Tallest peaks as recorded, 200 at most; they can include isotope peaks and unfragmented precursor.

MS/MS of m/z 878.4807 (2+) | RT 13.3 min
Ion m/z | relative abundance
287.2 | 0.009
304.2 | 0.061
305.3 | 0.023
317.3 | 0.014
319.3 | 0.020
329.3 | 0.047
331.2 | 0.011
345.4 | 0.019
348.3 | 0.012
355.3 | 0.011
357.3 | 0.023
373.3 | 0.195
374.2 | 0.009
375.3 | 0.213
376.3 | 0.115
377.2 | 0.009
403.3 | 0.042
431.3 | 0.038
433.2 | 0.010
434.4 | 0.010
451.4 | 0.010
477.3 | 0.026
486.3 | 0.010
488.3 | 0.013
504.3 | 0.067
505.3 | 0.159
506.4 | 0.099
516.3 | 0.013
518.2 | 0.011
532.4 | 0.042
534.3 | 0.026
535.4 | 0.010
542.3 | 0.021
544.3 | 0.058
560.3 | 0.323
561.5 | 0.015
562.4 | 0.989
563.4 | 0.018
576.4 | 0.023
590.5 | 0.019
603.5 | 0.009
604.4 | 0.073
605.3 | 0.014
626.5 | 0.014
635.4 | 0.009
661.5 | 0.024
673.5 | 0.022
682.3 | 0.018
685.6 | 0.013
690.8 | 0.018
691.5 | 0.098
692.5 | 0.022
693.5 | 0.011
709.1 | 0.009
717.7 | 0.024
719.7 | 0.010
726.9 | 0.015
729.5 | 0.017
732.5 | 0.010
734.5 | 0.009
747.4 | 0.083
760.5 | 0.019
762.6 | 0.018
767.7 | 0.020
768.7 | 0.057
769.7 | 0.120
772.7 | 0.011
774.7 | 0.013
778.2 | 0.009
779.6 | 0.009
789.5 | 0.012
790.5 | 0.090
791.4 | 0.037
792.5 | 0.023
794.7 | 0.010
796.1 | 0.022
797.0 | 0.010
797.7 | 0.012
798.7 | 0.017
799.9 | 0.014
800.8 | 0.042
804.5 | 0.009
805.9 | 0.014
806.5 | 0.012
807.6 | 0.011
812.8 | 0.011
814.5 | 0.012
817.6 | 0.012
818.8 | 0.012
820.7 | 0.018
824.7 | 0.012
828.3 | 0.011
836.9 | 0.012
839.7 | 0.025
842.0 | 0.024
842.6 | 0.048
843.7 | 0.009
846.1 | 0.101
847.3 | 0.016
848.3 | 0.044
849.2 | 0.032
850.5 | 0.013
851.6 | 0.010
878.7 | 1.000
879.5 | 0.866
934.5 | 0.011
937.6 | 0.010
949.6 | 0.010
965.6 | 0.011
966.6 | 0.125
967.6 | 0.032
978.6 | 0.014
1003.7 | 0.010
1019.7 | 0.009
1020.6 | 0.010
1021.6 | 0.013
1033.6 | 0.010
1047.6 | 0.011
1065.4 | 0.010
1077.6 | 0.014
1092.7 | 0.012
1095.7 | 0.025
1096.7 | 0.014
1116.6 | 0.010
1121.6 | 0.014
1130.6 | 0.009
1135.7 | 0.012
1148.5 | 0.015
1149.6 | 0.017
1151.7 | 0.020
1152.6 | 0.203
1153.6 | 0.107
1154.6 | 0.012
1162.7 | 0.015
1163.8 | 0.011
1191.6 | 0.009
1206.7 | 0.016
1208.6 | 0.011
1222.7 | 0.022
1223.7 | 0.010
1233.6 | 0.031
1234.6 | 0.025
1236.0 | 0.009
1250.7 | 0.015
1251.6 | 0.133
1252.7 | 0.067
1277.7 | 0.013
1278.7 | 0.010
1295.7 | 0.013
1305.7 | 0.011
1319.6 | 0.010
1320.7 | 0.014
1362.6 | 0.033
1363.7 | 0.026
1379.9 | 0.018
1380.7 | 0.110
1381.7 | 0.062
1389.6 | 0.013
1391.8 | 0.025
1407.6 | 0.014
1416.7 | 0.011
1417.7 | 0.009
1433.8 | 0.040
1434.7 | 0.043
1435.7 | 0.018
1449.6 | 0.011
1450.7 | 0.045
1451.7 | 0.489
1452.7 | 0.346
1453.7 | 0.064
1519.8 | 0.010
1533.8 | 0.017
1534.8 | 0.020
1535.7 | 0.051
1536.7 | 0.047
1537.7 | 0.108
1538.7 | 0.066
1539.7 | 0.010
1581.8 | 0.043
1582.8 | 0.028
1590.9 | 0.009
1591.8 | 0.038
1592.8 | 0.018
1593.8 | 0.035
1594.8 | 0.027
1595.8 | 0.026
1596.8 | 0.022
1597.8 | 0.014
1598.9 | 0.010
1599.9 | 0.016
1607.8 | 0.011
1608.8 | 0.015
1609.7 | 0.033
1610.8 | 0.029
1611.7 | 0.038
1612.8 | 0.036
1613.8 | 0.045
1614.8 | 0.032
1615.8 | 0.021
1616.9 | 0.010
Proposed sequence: (itraq8)-AEVGEK(itraq8)TEER (strong, 90%)
PTMs: an iTRAQ 8-plex tag on the N-terminus and an iTRAQ 8-plex tag on K6 | Mass error: -8.9 ppm | Intensity explained: 18% | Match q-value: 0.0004 | Measured neutral mass: 1754.947 Da | Residues the ladder does not order: T7-E8
Marked peaks: y2 at 304.2 | y4 at 534.3 | y5 at 966.6 | y6 at 1095.7 | y7 at 1152.6 | y8 at 1251.6 | y9 at 1380.7 | b1 at 376.3 | b2 at 505.3 | b3 at 604.4 | b4 at 661.5 | b5 at 790.5 | b6 at 1222.7 | b9 at 1581.8 | y8-H2O at 1233.6 | y9-H2O at 1362.6 | a2 at 477.3 | a3 at 576.4 | b1 M+1 at 377.2 | y4 M+1 at 535.4 | b3 M+1 at 605.3 | b5 M+1 at 791.4 | y5 M+1 at 967.6 | y6 M+1 at 1096.7 | y7 M+1 at 1153.6 | b6 M+1 at 1223.7 | y8 M+1 at 1252.7 | y9 M+1 at 1381.7 | b9 M+1 at 1582.8

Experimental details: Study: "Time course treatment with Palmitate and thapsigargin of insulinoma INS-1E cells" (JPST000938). The sample derives from Rattus rattus. Recorded for this sample: material: INS-1E insulinoma cells; strain: INS-1E. Digestion protease: trypsin. Mass spectrometer: LTQ Orbitrap Velos. Fragmentation method: CID. Fragments were measured at unit resolution, so match them within 0.5 m/z.